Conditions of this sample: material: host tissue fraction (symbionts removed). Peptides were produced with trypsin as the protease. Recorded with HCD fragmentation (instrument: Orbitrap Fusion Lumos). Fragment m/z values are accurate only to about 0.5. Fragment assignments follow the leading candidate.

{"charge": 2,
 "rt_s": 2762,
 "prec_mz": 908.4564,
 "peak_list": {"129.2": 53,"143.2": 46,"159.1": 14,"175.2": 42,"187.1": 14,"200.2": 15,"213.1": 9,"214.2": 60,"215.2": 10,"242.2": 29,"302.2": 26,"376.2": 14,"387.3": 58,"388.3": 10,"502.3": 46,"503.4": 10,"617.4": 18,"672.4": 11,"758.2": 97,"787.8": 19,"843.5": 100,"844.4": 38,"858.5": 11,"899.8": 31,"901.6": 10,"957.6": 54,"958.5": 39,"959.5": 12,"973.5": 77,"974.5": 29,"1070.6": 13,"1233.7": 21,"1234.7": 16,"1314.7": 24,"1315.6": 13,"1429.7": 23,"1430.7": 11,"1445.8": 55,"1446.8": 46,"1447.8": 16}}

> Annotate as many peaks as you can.
* 175.2 = y1 +R
* 387.3 = y3 +LV
* 502.3 = y4 +D
* 617.4 = y5 +D
* 843.5 = y7 +PE
* 958.5 = y8 +D
* 758.2 = y13^2
* 187.1 = b2 +SV
* 302.2 = b3 +D
* 858.5 = b8
* 973.5 = b9 +D
* 1070.6 = b10 +P
* 1314.7 = b12 +ED
* 1429.7 = b13 +D
* 159.1 = a2
* 899.8 = prec-18^2
* 388.3 = y3+i
* 503.4 = y4+i
* 844.4 = y7+i
* 959.5 = y8+i
* 974.5 = b9+i
* 1315.6 = b12+i
* 1430.7 = b13+i

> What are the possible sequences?
SVDVSTLRDPEDDLVR
Conf.: confident